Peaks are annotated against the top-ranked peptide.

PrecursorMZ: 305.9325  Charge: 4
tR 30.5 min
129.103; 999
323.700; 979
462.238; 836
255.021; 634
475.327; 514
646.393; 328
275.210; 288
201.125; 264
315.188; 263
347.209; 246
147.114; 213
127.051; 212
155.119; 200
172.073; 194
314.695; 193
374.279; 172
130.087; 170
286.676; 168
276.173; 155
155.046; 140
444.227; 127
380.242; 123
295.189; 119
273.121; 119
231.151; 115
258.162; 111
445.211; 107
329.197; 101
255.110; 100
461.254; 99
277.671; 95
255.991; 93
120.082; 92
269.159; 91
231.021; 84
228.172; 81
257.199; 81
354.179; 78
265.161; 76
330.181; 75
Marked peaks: 147.114 [y1], 275.210 [y2], 374.279 [y3], 475.327 [y4], 295.189 [y5^2+], 646.393 [y6], 323.700 [y6^2+], 380.242 [y7^2+], 276.173 [b2], 347.209 [b3], 462.238 [b4], 129.103 [y1-H2O], 130.087 [y1-NH3], 257.199 [y2-H2O], 286.676 [y5-NH3^2+], 314.695 [y6-H2O^2+], 315.188 [y6-NH3^2+], 258.162 [b2-H2O], 329.197 [b3-H2O], 330.181 [b3-NH3], 444.227 [b4-H2O], 445.211 [b4-NH3], 172.073 [int GN], 201.125 [int TV], 228.172 [int VK], 255.110 [int GNT-H2O], 273.121 [int GNT], 120.082 [immonium F]
Ranked matches:
1. KFADIGNTVKK 99%
Calculated mass: 1219.6925 Da
Share of listed intensity explained: 79%
Cleavages seen: 9 of 10
Neutral mass: 1219.701 Da
Stretches of unproven order: K1-F2

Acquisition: Sample from Homo sapiens. The digestion used trypsin. Ions fragmented via HCD.